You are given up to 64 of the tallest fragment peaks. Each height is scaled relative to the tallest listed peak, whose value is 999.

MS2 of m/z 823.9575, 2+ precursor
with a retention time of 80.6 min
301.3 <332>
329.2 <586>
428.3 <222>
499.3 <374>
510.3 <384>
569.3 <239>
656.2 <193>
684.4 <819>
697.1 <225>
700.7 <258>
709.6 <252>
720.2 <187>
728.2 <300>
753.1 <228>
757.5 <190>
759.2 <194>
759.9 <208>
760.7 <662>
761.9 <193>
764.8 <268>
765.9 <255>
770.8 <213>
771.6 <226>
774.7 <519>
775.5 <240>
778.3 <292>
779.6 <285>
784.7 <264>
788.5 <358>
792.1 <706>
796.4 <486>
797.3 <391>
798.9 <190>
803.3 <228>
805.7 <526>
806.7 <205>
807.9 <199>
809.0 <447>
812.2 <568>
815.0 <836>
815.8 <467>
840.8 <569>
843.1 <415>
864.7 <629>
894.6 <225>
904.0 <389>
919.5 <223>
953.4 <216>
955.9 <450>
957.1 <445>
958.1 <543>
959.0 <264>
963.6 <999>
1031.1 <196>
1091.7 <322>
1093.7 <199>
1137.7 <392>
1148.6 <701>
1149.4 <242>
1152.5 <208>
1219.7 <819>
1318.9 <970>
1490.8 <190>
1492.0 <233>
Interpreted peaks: y4 = 510.3, y8 = 963.6, y9 = 1091.7, y10 = 1148.6, y11 = 1219.7, y12 = 1318.9, b1 = 329.2, b2 = 428.3, b3 = 499.3, b5 = 684.4, b7 = 894.6, b9 = 1137.7, a1 = 301.3, precursor-18^2 = 815.0
Best hit: [TMT6plex]-VVAGQPLNEAYTR
Probability: 99%
Modified residues: a TMT 6/10/11-plex tag on the N-terminus
Molecular formula: C70[13C]4H120N19[15N]O22
Monoisotopic mass: 1645.8991 Da
Intensity explained: 33%
Backbone bonds with an ion: 7 of 12
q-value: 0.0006
Source protein: formate--tetrahydrofolate ligase (PAPYR_5307, A0ABQ8UMU2)
Protein positions: 390-402
Species: Paratrimastix pyriformis
Peptide ends: one end was not made by the enzyme
Order not fixed by the main ion series: P6-L7, N8-E9, A10-R13

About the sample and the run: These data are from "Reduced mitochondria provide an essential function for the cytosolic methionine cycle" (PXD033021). The origin of the sample is Paratrimastix pyriformis. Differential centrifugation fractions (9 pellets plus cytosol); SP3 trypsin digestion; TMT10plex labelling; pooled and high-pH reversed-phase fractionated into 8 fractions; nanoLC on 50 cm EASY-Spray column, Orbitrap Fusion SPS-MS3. The sample: material: cells; tmt channels: differential centrifugation subcellular fractions (LOPIT). enzyme=trypsin. Precursors were fragmented using CID; instrument: Orbitrap Fusion. Fragments were measured at unit resolution, so match them within 0.5 m/z.